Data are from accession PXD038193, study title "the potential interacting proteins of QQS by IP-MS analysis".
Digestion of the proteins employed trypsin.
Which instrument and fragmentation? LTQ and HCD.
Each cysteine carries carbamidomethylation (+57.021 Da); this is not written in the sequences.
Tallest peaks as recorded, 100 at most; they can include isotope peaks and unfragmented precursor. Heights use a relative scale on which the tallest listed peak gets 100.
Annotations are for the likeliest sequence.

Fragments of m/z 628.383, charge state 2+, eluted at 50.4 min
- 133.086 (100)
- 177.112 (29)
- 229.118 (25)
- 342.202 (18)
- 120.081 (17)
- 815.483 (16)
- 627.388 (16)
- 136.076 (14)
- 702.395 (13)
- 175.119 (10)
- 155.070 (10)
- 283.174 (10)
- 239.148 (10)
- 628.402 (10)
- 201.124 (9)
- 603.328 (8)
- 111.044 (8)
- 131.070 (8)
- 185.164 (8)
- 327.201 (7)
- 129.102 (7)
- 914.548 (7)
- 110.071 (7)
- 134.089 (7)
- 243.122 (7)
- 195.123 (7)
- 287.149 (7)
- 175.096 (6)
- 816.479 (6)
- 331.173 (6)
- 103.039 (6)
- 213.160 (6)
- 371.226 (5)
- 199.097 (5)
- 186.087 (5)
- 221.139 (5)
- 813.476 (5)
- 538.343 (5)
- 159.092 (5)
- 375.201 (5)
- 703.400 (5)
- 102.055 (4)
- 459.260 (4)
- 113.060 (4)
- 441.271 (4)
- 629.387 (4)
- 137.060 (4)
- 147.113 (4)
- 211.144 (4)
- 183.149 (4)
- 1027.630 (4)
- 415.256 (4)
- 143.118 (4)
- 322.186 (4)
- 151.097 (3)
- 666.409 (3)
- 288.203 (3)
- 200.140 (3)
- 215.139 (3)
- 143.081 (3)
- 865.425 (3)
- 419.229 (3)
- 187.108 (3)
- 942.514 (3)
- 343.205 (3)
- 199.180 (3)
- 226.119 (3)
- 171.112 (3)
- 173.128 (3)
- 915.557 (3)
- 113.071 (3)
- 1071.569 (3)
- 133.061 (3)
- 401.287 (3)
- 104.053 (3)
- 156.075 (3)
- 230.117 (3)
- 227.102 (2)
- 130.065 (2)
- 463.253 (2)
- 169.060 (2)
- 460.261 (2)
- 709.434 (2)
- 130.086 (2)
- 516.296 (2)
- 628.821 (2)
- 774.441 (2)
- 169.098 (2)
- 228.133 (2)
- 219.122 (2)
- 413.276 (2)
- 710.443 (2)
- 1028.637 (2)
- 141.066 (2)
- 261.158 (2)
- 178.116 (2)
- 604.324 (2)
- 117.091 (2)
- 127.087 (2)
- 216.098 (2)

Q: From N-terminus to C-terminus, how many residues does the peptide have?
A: A total of 11 residues.

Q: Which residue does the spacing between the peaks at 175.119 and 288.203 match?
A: The separation is 113.084, consistent with leucine or isoleucine (L/I) at residue mass 113.084.

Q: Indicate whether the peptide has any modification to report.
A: No, there is none to report.

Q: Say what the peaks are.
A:
- 175.119: y1+ +R
- 288.203: y2+ +L
- 516.296: y4+ +PM
- 603.328: y5+ +S
- 702.395: y6+ +V
- 815.483: y7+ +I
- 914.548: y8+ +V
- 1027.630: y9+ +L
- 229.118: b2+ +VE
- 342.202: b3+ +L
- 441.271: b4+ +V
- 201.124: a2+
- 413.276: a4+
- 102.055: imm. E
- 104.053: imm. M
- 343.205: b3+ 13C
- 703.400: y6+ 13C
- 816.479: y7+ 13C
- 915.557: y8+ 13C
- 1028.637: y9+ 13C

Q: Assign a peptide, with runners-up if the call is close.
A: VELVIVSPMLR
Match probability: 90%

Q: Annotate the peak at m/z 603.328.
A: What appears at m/z 603.328 is y5+, namely the last 5 residues (SPMLR), charge 1+.